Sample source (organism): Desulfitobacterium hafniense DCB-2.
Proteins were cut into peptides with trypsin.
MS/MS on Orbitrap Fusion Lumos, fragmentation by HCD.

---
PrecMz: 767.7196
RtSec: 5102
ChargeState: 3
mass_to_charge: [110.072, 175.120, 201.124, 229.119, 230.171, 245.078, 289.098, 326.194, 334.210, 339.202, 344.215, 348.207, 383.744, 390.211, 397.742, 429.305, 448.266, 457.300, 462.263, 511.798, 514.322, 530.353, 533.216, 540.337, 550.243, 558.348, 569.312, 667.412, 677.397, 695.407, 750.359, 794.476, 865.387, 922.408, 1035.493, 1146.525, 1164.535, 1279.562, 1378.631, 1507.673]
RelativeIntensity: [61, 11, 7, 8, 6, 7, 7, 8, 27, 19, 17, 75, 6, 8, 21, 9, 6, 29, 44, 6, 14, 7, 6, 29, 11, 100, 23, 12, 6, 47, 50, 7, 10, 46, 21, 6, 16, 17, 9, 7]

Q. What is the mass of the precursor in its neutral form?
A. The calculation (m/z − 1.00728) × 3 returns 2300.137 Da.

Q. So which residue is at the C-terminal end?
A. R = arginine.

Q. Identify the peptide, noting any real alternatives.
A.
- [TMT6plex]-NLTHVEVDELGDSLC[Carbamidomethyl]GASR (99%)

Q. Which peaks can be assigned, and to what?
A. 110.072 -> immonium H, 175.120 -> y1, 201.124 -> internal SL, 229.119 -> internal VE, 230.171 -> whole tag, 245.078 -> internal DE, 289.098 -> internal C[Carbamidomethyl]GA, 339.202 -> b4-H2O(2+), 344.215 -> b1, 348.207 -> b4(2+), 390.211 -> y4, 397.742 -> b5(2+), 429.305 -> a2, 457.300 -> b2, 462.263 -> b6(2+), 511.798 -> b7(2+), 530.353 -> a3, 533.216 -> y5-NH3, 540.337 -> b3-H2O, 550.243 -> y5, 558.348 -> b3, 569.312 -> b8(2+), 667.412 -> a4, 677.397 -> b4-H2O, 695.407 -> b4, 750.359 -> y7, 794.476 -> b5, 865.387 -> y8, 922.408 -> y9, 1035.493 -> y10, 1146.525 -> y11-H2O, 1164.535 -> y11, 1279.562 -> y12, 1378.631 -> y13, 1507.673 -> y14

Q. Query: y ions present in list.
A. y1, y4, y5, y7, y8, y9, y10, y11, y12, y13 and y14.